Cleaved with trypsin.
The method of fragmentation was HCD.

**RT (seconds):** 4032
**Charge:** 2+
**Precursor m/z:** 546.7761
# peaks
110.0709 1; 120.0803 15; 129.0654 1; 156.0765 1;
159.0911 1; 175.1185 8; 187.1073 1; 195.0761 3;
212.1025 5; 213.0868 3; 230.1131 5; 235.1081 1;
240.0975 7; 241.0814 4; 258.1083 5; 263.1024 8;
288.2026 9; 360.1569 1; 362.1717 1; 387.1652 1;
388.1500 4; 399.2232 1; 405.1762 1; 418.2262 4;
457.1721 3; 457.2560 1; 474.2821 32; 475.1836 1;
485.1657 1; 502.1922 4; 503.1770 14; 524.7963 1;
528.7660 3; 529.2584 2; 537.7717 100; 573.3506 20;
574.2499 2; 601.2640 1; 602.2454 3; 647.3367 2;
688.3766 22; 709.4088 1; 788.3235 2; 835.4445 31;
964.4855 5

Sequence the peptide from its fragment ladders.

With m/z 546.7761 and charge 2+, the precursor has a neutral mass of 1091.538 Da.

Take water plus a proton (19.018) as the start and read the y series from the C-terminus:
y1 175.1185: +156.1007 = R
y2 288.2026: +113.0841 = L/I
y3 474.2821: +186.0795 = W
y4 573.3506: +99.0685 = V
y5 688.3766: +115.0260 = D
y6 835.4445: +147.0679 = F
y7 964.4855: +129.0410 = E
What is left from the last y ion to MH+: 128.06 = Q

The b ladder begins at 1.007 (a proton) and is read from the N-terminus:
b2 258.1083: +257.1010 = a gap (could be A + W, or E + Q, in either order)
b3 405.1762: +147.0679 = F

matched_peptide = QEFDVWLR; calculated_mass = 1091.540 Da. The mass differences alone cannot distinguish L from I.

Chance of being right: 99%
Marked peaks: {"F immonium": 120.08, "W immonium": 159.09, "y1": 175.12, "a2": 230.11, "internal-FD-CO": 235.11, "b2-H2O": 240.10, "b2-NH3": 241.08, "b2": 258.11, "internal-FD": 263.10, "y2": 288.20, "internal-FDV": 362.17, "b3-H2O": 387.17, "b3-NH3": 388.15, "b3": 405.18, "y6(2+)": 418.23, "y3-NH3": 457.26, "y3": 474.28, "b4-H2O": 502.19, "b4-NH3": 503.18, "precursor-H2O(2+)": 537.77, "y4": 573.35, "b5-H2O": 601.26, "b5-NH3": 602.25, "y5": 688.38, "b6-NH3": 788.32, "y6": 835.44, "y7": 964.49}